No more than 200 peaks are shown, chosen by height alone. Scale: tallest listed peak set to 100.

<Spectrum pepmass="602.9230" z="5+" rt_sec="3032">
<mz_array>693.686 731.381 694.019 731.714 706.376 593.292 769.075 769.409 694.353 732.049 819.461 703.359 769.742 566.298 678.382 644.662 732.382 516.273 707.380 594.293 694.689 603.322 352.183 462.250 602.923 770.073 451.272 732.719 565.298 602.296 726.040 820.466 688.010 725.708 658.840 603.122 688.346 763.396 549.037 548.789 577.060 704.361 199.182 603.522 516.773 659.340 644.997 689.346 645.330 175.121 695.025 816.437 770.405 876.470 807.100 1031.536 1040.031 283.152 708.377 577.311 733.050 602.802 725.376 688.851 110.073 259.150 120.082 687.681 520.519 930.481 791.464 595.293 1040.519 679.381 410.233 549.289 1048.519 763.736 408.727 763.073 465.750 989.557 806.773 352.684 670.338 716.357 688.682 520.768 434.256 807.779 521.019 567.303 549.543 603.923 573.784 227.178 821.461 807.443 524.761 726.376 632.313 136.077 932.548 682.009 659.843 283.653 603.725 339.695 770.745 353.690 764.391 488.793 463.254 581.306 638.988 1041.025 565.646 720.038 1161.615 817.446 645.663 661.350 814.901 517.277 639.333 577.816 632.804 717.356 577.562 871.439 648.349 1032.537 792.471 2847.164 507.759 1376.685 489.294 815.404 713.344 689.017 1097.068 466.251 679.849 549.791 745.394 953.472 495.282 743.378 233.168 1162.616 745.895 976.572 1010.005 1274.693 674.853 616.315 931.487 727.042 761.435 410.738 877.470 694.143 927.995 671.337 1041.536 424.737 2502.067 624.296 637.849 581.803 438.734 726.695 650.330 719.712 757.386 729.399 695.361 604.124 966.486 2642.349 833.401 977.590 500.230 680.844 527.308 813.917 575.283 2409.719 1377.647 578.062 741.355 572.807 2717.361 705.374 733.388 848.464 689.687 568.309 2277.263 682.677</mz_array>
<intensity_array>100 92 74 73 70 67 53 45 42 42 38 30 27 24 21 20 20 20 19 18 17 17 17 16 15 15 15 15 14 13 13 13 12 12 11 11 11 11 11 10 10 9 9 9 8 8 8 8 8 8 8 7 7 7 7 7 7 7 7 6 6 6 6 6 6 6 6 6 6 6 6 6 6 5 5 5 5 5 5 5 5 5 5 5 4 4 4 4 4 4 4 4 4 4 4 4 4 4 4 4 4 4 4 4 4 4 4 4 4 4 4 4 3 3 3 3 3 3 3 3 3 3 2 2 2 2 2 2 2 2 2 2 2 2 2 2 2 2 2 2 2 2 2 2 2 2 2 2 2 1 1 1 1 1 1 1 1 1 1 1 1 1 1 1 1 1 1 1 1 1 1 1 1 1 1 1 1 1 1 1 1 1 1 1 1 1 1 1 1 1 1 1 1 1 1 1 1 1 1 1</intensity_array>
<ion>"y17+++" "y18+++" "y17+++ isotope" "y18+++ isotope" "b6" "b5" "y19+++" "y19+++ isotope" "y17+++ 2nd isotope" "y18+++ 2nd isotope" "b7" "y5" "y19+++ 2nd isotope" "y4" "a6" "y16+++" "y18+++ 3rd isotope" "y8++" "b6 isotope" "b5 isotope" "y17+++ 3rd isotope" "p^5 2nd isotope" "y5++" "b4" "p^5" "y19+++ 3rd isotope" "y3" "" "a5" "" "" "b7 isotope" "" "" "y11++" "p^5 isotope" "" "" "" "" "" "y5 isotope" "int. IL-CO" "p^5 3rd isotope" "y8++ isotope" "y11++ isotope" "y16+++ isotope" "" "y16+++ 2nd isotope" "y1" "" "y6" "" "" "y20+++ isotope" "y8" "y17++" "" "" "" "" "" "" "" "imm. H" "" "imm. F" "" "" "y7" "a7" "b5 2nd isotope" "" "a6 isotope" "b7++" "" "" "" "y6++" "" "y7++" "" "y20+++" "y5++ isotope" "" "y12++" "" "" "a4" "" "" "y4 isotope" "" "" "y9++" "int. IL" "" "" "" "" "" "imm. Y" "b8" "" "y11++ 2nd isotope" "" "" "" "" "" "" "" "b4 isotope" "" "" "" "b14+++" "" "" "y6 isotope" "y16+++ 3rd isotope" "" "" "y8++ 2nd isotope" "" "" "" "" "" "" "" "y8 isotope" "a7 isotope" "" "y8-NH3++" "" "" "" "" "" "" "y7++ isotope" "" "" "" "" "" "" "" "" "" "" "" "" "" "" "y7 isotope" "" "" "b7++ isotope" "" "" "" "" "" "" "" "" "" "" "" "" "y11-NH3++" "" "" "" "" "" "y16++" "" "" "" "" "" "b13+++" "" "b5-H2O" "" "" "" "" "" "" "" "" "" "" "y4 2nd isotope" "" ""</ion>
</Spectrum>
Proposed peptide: ARSFMILIFTRKDDLGDTNLHDYLR (almost certain)
Modifications: none | Formula: C134H212N38O39S | Calculated mass: 3009.5495 Da | Mass error: +9.7 ppm | Matched intensity: 75% | Backbone bonds with an ion: 16 of 24 | Source protein: GTPase IMAP family member 4 (GIMAP4, Q9NUV9) | Protein's organism: Homo sapiens | Observed mass: 3009.579 Da

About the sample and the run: This sample is of Homo sapiens origin. Proteolytic enzyme: trypsin. Note that fragmentation was by HCD.